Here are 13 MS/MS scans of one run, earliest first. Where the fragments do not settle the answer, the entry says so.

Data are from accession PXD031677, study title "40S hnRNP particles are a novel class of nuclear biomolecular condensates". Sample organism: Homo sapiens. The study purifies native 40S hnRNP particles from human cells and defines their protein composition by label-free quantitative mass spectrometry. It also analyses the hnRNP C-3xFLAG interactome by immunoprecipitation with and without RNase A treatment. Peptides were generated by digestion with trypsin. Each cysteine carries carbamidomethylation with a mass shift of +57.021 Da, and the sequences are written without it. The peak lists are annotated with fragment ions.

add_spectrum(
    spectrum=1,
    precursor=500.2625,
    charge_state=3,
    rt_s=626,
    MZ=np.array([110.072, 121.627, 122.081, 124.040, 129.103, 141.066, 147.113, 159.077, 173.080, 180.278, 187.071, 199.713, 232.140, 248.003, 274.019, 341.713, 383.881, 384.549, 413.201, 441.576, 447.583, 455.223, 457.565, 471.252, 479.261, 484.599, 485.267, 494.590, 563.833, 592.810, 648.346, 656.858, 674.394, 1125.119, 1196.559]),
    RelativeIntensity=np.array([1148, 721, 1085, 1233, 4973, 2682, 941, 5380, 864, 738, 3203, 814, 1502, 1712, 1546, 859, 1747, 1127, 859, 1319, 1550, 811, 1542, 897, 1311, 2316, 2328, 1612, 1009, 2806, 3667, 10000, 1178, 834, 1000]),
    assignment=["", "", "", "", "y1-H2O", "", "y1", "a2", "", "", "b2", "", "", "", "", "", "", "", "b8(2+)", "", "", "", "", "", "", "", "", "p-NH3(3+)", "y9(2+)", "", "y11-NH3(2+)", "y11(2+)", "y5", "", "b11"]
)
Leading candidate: GEGERPAQNEKRK - highly likely
Molecular formula: C60H103N23O22
Precursor mass error: +0.6 ppm
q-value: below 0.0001
Order taken from the database: G1-E2, G3-E4, R5-Q8, N9-K11

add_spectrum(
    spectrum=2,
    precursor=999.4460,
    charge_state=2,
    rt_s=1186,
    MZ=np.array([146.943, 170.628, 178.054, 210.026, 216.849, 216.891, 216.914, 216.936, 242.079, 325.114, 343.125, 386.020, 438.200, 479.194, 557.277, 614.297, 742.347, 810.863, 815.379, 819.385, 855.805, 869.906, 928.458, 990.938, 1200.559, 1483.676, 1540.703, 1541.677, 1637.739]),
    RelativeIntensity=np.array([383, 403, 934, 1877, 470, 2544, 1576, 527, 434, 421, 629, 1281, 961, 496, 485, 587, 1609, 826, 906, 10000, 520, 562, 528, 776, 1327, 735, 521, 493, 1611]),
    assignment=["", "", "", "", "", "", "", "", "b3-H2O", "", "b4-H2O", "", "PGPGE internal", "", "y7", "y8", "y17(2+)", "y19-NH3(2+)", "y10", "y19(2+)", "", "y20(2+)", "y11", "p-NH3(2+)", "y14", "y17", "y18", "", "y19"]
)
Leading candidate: DGSTPGPGEGSQLSNGGGGGPGR - highly likely
Molecular formula: C78H124N28O34
Precursor mass error: -3.0 ppm
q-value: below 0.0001
Order taken from the database: D1-S3, P7-E9, G10-Q12, S14-N15, G17-R23

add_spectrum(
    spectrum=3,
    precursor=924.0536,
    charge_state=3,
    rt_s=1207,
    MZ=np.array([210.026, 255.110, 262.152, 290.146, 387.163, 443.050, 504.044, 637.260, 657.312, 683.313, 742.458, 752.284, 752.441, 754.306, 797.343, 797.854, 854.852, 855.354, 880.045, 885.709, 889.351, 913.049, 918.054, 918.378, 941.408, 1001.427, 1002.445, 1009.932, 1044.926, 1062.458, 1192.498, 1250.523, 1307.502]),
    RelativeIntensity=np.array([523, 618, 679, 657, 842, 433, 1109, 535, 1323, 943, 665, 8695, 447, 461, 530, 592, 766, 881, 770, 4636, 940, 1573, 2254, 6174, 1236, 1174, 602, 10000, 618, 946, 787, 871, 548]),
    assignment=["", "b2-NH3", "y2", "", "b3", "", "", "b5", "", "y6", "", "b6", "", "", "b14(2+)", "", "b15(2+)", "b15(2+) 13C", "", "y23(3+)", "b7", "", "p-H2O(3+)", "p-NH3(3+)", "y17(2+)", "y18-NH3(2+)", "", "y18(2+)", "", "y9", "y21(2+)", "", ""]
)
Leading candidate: DRDYSDHPSGGSYRDSYESYGNSR - highly likely
Molecular formula: C114H160N36O46
Precursor mass error: +3.7 ppm
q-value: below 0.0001
Order taken from the database: R2-D3, Y4-S5, P8-R14, S16-E18, S19-N22, S23-R24

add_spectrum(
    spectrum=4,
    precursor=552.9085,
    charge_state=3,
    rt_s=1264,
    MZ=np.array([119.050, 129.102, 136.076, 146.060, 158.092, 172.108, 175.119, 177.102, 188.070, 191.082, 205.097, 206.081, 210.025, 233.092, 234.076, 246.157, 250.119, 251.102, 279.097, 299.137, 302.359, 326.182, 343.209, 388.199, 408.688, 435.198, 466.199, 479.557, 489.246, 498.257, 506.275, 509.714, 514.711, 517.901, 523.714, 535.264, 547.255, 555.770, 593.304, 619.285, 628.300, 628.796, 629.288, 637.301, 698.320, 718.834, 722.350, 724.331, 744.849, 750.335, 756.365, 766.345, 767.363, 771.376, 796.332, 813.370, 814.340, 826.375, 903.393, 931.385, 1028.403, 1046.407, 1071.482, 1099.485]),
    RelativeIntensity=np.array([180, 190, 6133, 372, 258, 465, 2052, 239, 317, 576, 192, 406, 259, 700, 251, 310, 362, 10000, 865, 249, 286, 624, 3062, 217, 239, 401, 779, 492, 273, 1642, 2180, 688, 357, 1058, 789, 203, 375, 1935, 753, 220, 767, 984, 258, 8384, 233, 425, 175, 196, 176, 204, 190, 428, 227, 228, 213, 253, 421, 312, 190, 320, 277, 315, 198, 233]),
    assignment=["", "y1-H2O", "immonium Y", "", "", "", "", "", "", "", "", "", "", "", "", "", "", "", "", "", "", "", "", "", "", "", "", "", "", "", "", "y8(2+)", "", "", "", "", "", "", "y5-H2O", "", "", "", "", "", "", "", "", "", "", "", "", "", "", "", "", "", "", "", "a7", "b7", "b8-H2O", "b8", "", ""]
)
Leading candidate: VM[Oxidation]YTQYEDESFTK - about even

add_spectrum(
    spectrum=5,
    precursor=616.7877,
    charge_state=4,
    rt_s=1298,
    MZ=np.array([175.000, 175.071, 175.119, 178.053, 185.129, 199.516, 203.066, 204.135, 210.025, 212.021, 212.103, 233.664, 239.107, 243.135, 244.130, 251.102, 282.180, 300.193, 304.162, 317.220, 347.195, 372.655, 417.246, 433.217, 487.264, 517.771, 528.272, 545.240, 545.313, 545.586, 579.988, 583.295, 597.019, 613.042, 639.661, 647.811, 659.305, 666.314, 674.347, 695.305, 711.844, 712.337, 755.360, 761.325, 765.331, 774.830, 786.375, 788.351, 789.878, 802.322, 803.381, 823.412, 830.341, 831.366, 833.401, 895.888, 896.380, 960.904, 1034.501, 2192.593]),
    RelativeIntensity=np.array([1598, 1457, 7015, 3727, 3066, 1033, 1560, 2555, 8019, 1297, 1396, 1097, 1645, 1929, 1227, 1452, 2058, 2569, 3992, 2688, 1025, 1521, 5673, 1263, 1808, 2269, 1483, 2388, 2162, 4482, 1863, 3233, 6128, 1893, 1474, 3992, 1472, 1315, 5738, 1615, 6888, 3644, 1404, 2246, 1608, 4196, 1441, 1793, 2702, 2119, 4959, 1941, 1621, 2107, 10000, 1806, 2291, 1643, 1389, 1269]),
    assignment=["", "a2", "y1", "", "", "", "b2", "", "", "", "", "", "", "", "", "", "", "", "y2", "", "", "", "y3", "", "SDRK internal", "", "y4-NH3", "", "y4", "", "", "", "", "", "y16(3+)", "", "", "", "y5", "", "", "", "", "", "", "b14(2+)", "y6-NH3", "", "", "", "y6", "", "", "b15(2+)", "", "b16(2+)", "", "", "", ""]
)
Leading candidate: SDDDDRSSDRKDGVLEEQIER - highly likely
Molecular formula: C96H158N32O44
Precursor mass error: +4.3 ppm
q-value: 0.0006
Order taken from the database: S1-D2, R6-V14

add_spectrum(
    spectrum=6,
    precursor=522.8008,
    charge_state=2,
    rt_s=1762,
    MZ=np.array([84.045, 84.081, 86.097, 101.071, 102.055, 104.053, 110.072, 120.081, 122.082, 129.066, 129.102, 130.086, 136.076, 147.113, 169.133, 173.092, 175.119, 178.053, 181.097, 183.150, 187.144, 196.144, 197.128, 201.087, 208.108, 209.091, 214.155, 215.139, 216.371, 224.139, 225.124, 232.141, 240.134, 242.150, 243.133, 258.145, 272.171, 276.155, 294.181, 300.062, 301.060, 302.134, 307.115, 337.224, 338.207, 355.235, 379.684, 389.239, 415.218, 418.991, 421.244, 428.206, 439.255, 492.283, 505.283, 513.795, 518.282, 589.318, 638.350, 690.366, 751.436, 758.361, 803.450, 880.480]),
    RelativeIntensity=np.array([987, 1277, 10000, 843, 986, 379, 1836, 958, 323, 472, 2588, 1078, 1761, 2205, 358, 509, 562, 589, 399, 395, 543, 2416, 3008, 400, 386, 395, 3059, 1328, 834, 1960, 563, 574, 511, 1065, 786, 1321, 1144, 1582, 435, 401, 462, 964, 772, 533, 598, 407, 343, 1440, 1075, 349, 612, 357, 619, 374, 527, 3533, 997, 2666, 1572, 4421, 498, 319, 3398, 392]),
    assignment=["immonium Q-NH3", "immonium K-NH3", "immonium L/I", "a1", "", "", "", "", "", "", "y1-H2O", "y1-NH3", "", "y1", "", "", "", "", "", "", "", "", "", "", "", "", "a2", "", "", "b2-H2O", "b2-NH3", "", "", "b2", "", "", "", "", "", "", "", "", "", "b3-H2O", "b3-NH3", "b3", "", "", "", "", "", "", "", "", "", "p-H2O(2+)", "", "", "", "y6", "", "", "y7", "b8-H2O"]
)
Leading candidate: QLLSDLIDK - highly likely
Molecular formula: C46H81N11O16
Precursor mass error: +0.7 ppm
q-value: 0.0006
Order taken from the database: Q1-L2, S4-D8

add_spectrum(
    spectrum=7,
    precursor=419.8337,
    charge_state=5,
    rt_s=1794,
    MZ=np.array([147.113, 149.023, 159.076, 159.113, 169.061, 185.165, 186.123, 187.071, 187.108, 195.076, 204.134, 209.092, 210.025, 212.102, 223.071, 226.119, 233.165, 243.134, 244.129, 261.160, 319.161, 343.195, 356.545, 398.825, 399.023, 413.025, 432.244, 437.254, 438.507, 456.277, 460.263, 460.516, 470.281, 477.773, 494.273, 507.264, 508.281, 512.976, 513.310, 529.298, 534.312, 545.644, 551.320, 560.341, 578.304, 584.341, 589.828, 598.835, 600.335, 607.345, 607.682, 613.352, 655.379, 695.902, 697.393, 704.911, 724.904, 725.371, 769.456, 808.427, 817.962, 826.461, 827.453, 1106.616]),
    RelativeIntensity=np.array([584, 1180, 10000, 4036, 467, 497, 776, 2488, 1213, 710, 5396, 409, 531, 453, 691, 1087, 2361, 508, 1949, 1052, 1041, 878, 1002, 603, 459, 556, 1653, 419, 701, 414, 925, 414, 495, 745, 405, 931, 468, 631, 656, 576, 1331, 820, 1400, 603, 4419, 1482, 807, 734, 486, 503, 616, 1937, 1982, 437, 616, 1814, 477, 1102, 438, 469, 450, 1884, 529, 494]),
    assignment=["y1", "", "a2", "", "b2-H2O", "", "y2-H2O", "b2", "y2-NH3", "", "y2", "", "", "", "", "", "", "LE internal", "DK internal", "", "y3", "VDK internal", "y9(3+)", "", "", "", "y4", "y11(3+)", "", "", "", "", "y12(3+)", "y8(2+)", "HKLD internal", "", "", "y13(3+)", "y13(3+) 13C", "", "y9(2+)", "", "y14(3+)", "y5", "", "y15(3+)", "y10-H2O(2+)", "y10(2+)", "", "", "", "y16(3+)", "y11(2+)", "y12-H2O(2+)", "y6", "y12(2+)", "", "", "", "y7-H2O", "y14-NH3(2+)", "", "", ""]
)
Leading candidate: DAASVDKVLELKEHKLDGK - almost certain
Molecular formula: C91H155N25O31
Precursor mass error: +0.0 ppm
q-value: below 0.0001
Order taken from the database: D1-A2, K12-E13

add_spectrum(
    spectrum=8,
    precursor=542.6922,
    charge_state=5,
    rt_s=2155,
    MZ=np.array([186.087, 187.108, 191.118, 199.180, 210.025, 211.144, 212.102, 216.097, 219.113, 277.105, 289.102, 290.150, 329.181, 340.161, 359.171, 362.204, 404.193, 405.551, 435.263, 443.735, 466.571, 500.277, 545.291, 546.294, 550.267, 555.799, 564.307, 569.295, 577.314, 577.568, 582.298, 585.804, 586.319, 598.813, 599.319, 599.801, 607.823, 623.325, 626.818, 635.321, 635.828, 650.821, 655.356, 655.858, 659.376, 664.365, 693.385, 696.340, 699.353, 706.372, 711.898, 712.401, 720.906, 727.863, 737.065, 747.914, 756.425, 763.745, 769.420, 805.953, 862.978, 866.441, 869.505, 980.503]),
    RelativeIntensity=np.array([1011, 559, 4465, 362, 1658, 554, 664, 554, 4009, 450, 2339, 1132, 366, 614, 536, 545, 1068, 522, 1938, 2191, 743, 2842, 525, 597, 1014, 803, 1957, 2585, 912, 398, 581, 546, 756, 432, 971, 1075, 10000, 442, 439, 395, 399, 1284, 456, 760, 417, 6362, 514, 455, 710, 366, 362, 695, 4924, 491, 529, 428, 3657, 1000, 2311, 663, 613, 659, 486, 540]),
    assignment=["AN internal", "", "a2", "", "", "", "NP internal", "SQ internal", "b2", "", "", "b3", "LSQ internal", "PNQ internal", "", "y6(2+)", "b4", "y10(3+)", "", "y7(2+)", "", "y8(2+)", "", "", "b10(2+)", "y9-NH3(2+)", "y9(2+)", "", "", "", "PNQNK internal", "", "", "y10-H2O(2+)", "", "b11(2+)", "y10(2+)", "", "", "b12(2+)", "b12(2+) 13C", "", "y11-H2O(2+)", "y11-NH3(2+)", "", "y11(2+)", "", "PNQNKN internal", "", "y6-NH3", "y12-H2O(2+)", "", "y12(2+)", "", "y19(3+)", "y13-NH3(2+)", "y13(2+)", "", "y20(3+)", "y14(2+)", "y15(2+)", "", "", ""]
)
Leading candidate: FAANPNQNKNVALLSQLYHSPARR - almost certain
Molecular formula: C119H189N39O34
Precursor mass error: -0.5 ppm
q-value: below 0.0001
Order taken from the database: F1-A2, N6-K9, H19-R24

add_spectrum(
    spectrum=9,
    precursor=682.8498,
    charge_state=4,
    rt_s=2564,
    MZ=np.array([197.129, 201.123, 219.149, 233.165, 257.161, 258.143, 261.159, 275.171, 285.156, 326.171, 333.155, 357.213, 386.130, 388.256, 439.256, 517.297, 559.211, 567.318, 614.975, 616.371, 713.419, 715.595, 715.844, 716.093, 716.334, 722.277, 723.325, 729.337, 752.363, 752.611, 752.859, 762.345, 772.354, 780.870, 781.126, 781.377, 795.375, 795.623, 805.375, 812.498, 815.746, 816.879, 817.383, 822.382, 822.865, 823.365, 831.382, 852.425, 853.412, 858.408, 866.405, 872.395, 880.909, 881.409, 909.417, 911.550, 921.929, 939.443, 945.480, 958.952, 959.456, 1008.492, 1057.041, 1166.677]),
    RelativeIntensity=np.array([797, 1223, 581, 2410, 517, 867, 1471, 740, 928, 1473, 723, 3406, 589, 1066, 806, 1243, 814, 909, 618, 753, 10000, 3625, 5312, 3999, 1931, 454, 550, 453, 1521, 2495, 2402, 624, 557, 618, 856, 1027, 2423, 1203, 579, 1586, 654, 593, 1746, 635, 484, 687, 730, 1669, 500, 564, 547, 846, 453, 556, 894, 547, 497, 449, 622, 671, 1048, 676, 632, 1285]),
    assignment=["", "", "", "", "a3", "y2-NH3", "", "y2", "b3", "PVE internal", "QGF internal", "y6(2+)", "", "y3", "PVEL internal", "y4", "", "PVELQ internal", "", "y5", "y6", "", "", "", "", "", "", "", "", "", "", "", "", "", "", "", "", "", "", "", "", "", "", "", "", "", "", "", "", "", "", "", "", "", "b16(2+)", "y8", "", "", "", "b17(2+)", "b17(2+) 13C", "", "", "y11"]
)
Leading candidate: GVQGFQDYIEKHCPSAVVPVELQK - highly likely
Molecular formula: C122H190N32O37S
Precursor mass error: +0.4 ppm
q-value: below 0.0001
Order taken from the database: G1-Q3, G4-C13, P14-A16, Q23-K24

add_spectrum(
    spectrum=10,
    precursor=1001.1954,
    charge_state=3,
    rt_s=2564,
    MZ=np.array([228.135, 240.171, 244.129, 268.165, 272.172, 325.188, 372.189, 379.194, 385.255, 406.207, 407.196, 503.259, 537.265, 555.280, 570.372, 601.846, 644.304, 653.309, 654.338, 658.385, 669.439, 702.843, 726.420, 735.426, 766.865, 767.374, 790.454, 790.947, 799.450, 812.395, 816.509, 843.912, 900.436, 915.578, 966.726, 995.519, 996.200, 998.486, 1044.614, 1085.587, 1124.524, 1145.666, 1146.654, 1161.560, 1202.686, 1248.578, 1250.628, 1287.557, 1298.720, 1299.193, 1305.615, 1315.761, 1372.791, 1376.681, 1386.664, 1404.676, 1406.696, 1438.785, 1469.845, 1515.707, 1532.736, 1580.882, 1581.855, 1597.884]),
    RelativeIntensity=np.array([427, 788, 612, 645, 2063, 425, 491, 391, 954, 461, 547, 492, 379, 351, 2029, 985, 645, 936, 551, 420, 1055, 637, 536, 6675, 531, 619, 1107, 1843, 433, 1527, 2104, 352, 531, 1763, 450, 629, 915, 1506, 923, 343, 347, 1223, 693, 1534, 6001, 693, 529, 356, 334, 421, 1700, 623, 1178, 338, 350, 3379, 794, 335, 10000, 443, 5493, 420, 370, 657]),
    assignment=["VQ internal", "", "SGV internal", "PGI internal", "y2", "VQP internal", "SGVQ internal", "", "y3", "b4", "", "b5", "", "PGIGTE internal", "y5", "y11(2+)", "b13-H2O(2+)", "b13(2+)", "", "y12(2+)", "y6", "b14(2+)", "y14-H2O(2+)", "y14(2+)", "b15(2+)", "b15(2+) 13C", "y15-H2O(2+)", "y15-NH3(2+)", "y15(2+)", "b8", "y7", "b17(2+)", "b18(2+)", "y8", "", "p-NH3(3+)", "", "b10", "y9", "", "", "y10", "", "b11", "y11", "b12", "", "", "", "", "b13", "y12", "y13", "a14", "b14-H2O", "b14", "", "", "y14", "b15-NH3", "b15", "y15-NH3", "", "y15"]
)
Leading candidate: KYGGPPPDSVYSGVQPGIGTEVFVGKIPR - almost certain
Molecular formula: C138H213N35O40
Precursor mass error: -2.2 ppm
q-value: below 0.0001
Order taken from the database: K1-G4, P6-D8, S9-V10, G25-K26, P28-R29

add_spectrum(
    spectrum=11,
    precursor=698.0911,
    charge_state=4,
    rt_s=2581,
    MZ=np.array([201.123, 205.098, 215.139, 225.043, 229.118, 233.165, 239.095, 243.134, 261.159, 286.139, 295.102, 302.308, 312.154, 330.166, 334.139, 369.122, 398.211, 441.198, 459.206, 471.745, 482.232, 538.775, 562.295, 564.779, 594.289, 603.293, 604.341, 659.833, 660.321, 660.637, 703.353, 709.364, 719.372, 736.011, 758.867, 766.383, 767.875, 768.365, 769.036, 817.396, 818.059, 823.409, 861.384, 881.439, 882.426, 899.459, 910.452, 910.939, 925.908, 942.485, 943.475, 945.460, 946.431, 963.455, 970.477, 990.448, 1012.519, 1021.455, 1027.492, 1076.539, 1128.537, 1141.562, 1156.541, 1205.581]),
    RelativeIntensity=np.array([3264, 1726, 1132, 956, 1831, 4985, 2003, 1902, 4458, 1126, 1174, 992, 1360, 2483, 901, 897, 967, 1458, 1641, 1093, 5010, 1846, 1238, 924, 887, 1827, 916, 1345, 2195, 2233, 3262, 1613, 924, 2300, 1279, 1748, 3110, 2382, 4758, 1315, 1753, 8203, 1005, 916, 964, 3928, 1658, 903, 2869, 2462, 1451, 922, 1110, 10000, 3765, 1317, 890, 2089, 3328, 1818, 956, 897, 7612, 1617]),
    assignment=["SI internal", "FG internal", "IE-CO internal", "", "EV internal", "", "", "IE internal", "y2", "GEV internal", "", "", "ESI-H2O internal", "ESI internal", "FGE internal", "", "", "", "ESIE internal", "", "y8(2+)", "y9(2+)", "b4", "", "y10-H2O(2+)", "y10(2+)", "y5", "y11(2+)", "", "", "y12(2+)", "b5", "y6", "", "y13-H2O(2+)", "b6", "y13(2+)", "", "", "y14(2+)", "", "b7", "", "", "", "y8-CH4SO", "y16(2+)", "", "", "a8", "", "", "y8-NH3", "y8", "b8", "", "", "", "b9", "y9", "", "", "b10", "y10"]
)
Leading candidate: IREYFGGFGEVESIELPM[Oxidation]DNKTNK - almost certain
Molecular formula: C123H189N31O41S
Precursor mass error: -0.9 ppm
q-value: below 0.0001
Order taken from the database: I1-Y4, P17-M18, N20-T22, N23-K24

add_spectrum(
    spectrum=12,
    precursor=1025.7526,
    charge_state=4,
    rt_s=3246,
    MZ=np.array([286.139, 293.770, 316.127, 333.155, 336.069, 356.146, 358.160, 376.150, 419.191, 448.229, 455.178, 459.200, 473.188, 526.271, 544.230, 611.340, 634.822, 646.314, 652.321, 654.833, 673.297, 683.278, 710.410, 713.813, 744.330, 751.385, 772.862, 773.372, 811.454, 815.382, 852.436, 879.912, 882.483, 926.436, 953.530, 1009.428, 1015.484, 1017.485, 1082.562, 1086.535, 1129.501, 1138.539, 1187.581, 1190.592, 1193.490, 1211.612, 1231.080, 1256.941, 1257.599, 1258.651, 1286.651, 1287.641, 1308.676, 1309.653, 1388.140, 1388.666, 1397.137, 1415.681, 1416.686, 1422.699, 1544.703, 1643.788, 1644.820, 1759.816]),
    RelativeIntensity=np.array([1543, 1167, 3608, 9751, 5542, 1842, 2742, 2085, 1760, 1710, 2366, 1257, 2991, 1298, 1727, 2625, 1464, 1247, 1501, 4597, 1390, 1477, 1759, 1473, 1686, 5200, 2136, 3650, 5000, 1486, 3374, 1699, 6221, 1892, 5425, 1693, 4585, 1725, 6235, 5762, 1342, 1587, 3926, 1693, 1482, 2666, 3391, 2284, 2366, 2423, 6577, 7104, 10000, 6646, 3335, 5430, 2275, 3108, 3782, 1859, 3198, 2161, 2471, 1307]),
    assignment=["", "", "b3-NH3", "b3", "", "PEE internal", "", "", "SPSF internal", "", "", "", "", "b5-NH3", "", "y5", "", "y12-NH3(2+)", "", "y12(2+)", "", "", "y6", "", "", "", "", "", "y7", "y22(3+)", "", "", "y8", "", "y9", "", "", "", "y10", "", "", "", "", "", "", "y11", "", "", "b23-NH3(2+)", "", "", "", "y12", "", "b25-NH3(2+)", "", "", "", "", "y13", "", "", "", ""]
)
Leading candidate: QGFPIIFHGVMGKDEREGNSPSFFNPEEAATVTSYLK - highly likely
Molecular formula: C185H275N47O57S
Precursor mass error: +0.7 ppm
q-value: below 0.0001
Order taken from the database: Q1-F3, P4-E15, R16-F24, T33-K37

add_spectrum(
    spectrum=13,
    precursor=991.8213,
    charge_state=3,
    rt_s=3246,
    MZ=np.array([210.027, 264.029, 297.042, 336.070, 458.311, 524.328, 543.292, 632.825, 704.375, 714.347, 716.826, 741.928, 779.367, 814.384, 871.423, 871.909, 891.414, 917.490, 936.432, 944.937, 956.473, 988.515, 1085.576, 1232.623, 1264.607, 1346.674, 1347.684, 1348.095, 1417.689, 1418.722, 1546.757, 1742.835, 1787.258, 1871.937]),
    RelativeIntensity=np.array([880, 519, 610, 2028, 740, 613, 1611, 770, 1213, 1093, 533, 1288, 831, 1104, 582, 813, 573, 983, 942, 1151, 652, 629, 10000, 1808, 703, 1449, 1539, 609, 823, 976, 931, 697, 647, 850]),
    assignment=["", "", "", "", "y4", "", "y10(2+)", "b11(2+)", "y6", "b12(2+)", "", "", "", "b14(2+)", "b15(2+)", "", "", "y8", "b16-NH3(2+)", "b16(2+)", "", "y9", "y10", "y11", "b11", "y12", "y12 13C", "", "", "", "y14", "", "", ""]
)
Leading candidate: GHNCPKPVLNFYEANFPANVMDVIAR - highly likely
Molecular formula: C133H201N37O37S2
Precursor mass error: -0.2 ppm
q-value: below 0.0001
Order taken from the database: G1-F11, E13-A14, N19-V20, M21-D22, V23-R26